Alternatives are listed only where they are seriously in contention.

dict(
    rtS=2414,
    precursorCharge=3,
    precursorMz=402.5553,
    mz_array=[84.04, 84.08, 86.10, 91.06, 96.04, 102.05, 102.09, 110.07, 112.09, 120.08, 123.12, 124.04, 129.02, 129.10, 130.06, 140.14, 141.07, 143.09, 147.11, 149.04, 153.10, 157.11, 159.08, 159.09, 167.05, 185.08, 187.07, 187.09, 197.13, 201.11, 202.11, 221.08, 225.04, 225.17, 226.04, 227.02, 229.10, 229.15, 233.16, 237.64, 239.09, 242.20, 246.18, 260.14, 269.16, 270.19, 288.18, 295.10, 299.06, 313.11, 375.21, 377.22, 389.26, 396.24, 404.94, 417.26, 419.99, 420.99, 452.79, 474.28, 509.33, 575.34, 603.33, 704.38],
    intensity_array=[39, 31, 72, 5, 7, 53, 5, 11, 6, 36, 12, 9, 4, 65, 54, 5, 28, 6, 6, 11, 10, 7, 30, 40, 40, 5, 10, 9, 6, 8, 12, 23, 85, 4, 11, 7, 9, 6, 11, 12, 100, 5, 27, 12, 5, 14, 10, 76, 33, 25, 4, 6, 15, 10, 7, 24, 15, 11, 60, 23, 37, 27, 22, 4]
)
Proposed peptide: RLFWEPMKV
Chance of being right: 99%
Lower-ranked matches: none close
Theoretical neutral mass: 1204.6427 Da
Precursor error: +1.1 ppm
Explained intensity: 33%
Cleavages seen: 6 of 8
Protein match: Glutathione peroxidase 3 (GPX3, P22352)
Taxon: Homo sapiens
Residues the ladder does not order: R1-L2, K8-V9
Peak assignments: 86.10 (Imm-L/I) | 102.05 (Imm-E) | 159.09 (Imm-W) | 84.04 (Imm-E-H2O) | 120.08 (Imm-F) | 84.08 (Imm-K-NH3) | 246.18 (y2) | 575.34 (a4) | 417.26 (b3) | 474.28 (y4) | 603.33 (b4) | 389.26 (a3) | 270.19 (b2) | 237.64 (y4^2+) | 112.09 (Imm-R-NH3) | 229.15 (y2-NH3) | 377.22 (y3) | 242.20 (a2)

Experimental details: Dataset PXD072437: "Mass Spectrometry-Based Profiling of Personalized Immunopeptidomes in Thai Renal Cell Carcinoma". The origin of the sample is Homo sapiens. The sample: material: kidney tumour tissue; clinical group: renal cell carcinoma; extract: HLA class I immunopeptides (W6/32 immunoprecipitation); fraction: 7. The peptides were analyzed without enzymatic digestion. Recorded on Q Exactive HF.